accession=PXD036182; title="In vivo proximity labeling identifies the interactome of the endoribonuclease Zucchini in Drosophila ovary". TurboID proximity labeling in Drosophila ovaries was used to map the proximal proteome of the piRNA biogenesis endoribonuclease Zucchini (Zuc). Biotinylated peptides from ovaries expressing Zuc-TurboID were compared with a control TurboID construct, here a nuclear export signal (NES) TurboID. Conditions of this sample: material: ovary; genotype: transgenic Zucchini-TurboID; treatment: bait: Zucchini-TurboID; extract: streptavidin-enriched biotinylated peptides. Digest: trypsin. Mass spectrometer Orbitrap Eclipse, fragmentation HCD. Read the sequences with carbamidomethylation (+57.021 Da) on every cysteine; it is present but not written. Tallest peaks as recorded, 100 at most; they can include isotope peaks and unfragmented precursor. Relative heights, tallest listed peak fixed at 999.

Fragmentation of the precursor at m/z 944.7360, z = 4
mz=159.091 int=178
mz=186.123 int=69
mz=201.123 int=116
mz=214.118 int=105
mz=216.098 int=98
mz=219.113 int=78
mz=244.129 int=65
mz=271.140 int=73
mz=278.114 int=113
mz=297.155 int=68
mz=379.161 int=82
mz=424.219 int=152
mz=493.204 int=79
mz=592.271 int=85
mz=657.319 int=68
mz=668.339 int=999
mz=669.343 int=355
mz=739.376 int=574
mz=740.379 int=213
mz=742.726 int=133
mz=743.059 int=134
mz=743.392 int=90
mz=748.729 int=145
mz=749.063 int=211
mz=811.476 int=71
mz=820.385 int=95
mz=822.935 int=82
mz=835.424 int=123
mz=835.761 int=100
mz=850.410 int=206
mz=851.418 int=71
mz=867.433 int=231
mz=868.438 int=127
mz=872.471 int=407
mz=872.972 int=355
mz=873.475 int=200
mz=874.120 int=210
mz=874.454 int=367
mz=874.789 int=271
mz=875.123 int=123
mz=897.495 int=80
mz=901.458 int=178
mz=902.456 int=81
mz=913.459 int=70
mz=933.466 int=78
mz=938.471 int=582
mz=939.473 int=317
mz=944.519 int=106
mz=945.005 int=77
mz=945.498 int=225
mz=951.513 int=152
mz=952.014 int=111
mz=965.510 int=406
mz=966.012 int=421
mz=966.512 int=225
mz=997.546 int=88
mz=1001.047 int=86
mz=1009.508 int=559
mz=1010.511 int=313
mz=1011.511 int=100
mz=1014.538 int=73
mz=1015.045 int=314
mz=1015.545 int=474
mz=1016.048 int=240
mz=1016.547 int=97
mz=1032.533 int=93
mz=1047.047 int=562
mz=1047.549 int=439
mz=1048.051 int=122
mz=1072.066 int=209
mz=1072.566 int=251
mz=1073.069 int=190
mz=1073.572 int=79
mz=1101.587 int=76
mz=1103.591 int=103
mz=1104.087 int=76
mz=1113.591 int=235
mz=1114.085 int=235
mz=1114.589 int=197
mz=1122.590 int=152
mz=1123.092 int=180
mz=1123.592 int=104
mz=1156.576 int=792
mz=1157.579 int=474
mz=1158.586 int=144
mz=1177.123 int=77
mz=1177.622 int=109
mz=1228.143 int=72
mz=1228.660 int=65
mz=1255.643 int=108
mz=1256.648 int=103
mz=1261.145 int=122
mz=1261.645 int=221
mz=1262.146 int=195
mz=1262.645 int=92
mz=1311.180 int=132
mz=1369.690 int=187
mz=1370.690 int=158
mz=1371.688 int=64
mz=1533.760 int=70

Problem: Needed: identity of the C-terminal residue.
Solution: Lysine, i.e. K.

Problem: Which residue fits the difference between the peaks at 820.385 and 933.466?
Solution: The interval measures 113.081 and matches leucine or isoleucine (L/I), residue mass 113.084.

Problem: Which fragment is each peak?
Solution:
ion	m/z
imm. W	159.09
int. VN-28	186.12
a2	201.12
int. VN	214.12
int. NT	216.10
int. FA	219.11
int. DK	244.13
int. AAQ	271.14
int. NY	278.11
int. QAP	297.16
int. NTY	379.16
y4	424.22
int. NTYN	493.20
b6	657.32
y6	668.34
y6 iso1	669.34
y7	739.38
y7 iso1	740.38
b21^3+	748.73
b21^3+ iso1	749.06
b7	820.39
b16^2+	822.94
y8-17	850.41
y8-17 iso1	851.42
y8	867.43
y8 iso1	868.44
b17^2+	872.47
b17^2+ iso1	872.97
b17^2+ iso2	873.48
b24^3+	874.12
b24^3+ iso1	874.45
b24^3+ iso2	874.79
b24^3+ iso3	875.12
b8	933.47
y9	938.47
y9 iso1	939.47
b18^2+	965.51
b18^2+ iso1	966.01
b18^2+ iso2	966.51
y10	1009.51
y10 iso1	1010.51
y10 iso2	1011.51
b19^2+	1015.05
b19^2+ iso1	1015.55
b19^2+ iso2	1016.05
b19^2+ iso3	1016.55
b9	1032.53
b20^2+	1072.07
b20^2+ iso1	1072.57
b20^2+ iso2	1073.07
b20^2+ iso3	1073.57
b21-18^2+	1113.59
b21-18^2+ iso1	1114.09
b21-18^2+ iso2	1114.59
b21^2+	1122.59
b21^2+ iso1	1123.09
b21^2+ iso2	1123.59
y11	1156.58
y11 iso1	1157.58
y11 iso2	1158.59
y12	1255.64
y12 iso1	1256.65
b23^2+	1261.15
b23^2+ iso1	1261.65
b23^2+ iso2	1262.15
b23^2+ iso3	1262.65
y13	1369.69
y13 iso1	1370.69
y13 iso2	1371.69

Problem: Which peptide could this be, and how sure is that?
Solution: DLDKANYIVGGLRAGTVWVNTYNVFAAQAPFGGYK
Conf.: very high, 99%
Lower-ranked matches: none close

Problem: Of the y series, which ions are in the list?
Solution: y4, y6, y7, y8, y9, y10, y11, y12 and y13.

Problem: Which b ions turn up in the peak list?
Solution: b6, b7, b8, b9, b16, b17, b18, b19, b20, b21, b23 and b24.

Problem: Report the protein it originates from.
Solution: aldehyde dehydrogenase (NAD(+)) (Aldh, A9J7N9), residues 455 to 489.